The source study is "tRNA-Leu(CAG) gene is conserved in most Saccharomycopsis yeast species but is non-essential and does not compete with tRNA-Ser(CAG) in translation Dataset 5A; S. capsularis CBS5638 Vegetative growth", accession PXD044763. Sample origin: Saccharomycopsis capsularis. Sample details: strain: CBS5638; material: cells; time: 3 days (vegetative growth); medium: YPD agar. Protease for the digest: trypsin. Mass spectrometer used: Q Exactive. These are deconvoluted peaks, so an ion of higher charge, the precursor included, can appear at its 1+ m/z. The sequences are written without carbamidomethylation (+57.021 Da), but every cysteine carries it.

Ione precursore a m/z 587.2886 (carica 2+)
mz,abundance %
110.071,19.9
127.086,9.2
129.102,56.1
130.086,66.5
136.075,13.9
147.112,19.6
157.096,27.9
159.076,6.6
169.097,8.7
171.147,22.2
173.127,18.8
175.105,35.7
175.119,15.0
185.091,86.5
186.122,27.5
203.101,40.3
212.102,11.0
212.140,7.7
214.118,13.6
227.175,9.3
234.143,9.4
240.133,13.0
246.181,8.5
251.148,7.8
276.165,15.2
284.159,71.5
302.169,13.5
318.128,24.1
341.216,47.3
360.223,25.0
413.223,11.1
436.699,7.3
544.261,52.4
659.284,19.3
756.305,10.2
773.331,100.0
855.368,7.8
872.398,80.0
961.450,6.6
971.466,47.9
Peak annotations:
175.119,y1 +R
276.165,y2 +T
413.223,y3 +H
544.261,y4 +M
659.284,y5 +D
773.331,y6 +N
872.398,y7 +V
436.699,y7²⁺
971.466,y8 +V
203.101,b2 +TT
302.169,b3 +V
756.305,y6-NH3
855.368,y7-NH3
185.091,b2-H2O
284.159,b3-H2O
175.105,a2
186.122,int. VN-CO
214.118,int. VN
110.071,imm H
Plausible peptides:
1. TTVVNDMHTR	0.99
PTMs: none
Molecular formula: C47H80N16O17S
Monoisotopic mass: 1172.5608 Da
Precursor mass error: +1.6 ppm
Share of listed intensity explained: 62%
Cleavages seen: 8 of 9
From protein: Log1 protein (DASC09_011000, A0AAV5QFQ5)
Observed mass: 1172.563 Da